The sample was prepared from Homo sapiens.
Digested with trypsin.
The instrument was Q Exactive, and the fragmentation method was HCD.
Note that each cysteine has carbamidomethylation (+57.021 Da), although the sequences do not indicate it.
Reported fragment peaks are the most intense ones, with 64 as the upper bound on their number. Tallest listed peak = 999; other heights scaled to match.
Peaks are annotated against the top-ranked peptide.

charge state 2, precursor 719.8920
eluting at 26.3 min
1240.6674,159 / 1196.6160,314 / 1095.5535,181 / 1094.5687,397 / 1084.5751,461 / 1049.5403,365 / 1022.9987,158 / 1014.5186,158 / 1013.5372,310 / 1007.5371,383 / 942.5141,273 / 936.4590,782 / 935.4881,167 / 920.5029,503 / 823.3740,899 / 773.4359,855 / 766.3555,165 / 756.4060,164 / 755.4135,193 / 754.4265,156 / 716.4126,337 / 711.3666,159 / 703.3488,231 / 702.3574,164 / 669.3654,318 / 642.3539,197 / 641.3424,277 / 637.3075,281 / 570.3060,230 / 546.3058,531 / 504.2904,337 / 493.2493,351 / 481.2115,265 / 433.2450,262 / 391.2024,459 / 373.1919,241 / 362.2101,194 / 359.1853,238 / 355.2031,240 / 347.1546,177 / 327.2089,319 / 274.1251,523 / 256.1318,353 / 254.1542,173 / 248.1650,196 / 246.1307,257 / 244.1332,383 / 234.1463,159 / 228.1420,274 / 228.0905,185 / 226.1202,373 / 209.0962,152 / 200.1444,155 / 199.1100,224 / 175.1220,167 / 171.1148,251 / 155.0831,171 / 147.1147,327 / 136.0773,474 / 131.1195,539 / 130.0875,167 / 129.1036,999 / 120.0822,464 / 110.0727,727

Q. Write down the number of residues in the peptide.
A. Its length is 14 residues.

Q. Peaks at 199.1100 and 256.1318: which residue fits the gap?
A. That is a gap of 57.0218, so it matches glycine (G) (residue mass 57.0215).

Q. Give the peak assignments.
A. 147.1147 = y1, 248.1650 = y2, 1013.5372 = y9, 1084.5751 = y10, 1240.6674 = y12, 669.3654 = y13^2, 199.1100 = b2, 256.1318 = b3, 355.2031 = b4, 129.1036 = y1-18, 130.0875 = y1-17, 171.1148 = a2, 327.2089 = a4, 254.1542 = int PGV, 110.0727 = imm. H

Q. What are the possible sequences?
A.
1. TPGVAADLSHIETK, very high

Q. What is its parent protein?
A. Malate dehydrogenase, mitochondrial (MDH2, P40926), residues 61 to 74.

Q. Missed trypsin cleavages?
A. No, none.

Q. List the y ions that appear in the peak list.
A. y1, y2, y9, y10, y12 and y13.